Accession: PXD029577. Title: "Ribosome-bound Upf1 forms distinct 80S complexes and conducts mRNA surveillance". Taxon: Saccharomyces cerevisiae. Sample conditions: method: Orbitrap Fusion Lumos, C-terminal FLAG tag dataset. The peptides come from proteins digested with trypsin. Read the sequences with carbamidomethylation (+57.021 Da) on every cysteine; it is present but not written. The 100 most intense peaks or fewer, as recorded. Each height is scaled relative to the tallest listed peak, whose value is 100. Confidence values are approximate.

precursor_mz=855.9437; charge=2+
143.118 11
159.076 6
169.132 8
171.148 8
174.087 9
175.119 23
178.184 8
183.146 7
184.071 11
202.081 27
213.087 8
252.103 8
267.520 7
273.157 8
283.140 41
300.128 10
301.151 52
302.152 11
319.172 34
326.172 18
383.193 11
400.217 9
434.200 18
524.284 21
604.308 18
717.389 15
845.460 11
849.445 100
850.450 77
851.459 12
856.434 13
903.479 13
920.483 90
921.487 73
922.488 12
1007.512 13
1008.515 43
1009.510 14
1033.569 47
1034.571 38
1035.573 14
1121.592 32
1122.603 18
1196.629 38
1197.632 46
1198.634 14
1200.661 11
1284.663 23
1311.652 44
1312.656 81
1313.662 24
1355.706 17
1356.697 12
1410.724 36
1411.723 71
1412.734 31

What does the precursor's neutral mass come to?
The value is 1709.873 Da, the product of (m/z − 1.00728) and 2.

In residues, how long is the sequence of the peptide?
The peptide has 15 residues.

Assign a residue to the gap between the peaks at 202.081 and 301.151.
For a gap of 99.070, the match is valine (V), with residue mass 99.068.

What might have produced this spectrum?
- NSVVDYLAPVEYSVR, fairly high

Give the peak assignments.
| m/z | ion |
|---|---|
| 175.12 | y_1 |
| 524.28 | y_4 |
| 849.45 | y_7 |
| 920.48 | y_8 |
| 1033.57 | y_9 |
| 1196.63 | y_10 |
| 1311.65 | y_11 |
| 1410.72 | y_12 |
| 202.08 | b_2 |
| 301.15 | b_3 |
| 400.22 | b_4 |
| 184.07 | b_2-H2O |
| 283.14 | b_3-H2O |
| 383.19 | b_4-NH3 |
| 174.09 | a_2 |
| 273.16 | a_3 |
| 326.17 | internal PVE |
| 302.15 | b_3 isotope |
| 850.45 | y_7 isotope |
| 851.46 | y_7 2nd isotope |
| 921.49 | y_8 isotope |
| 922.49 | y_8 2nd isotope |
| 1034.57 | y_9 isotope |
| 1035.57 | y_9 2nd isotope |
| 1197.63 | y_10 isotope |
| 1198.63 | y_10 2nd isotope |